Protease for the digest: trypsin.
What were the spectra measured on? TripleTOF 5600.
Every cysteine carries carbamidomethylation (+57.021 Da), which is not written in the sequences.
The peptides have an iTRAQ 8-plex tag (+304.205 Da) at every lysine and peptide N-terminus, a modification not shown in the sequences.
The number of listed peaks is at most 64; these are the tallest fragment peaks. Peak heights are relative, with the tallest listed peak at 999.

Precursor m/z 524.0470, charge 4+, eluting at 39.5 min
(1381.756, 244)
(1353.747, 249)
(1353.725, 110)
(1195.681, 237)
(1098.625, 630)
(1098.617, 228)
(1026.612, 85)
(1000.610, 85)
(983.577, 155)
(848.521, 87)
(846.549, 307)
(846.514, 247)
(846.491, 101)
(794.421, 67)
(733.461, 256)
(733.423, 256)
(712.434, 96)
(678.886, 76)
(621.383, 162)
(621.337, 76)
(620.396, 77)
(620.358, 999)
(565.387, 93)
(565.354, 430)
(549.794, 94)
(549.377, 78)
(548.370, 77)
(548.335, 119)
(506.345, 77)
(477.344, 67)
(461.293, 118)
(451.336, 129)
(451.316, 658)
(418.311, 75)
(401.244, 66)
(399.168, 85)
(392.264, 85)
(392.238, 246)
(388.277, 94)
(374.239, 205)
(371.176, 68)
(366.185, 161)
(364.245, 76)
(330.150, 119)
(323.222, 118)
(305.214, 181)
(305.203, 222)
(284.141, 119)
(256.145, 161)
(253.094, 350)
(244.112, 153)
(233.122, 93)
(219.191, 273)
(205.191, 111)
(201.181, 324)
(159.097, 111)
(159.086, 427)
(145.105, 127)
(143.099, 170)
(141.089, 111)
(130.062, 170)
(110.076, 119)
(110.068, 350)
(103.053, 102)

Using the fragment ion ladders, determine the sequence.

Neutral precursor mass: 2092.159 Da, from m/z 524.0470 at charge 4+.

From a start of water plus a proton (19.018), the y ions read from the C-terminal end:
y1 451.316: +432.298 = K(+304.21)
y2 565.354: +114.038 = N
y3 712.434: +147.080 = F
What is left from the last y ion to MH+: 1380.73 = an unresolved gap

From the N-terminus, the b series, with one proton (1.007) as its origin:
b1 392.238: +391.231 = S with the terminal +304.21
b3 620.358: +228.120 = perhaps D + L/I, or E + V (order unknown)
b5 846.514: +226.156 = tentatively L/I + L/I
b6 983.577: +137.063 = H
b7 1098.617: +115.040 = D
b8 1195.681: +97.064 = P
b9 1381.756: +186.075 = W
How far from the last b ion to MH+ minus water? 693.40 = an unresolved gap

Together the steps give S<228.120><226.156>HDPWFNK, with each open stretch written as its mass.

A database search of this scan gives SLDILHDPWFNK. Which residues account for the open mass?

- LD: calculated 228.111, observed 228.120
- IL: calculated 226.168, observed 226.156
The whole peptide comes to 2092.157 Da, against 2092.159 measured.

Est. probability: 0.99
Matched peaks: 620.358 -> b3, 451.316 -> y1, 565.354 -> y2, 1353.747 -> a9, 846.514 -> b5, 392.238 -> b1, 1381.756 -> b9, 1195.681 -> b8, 1098.617 -> b7, 305.214 -> whole tag, 983.577 -> b6, 548.335 -> y2-NH3, 712.434 -> y3, 399.168 -> int. DPW, 364.245 -> a1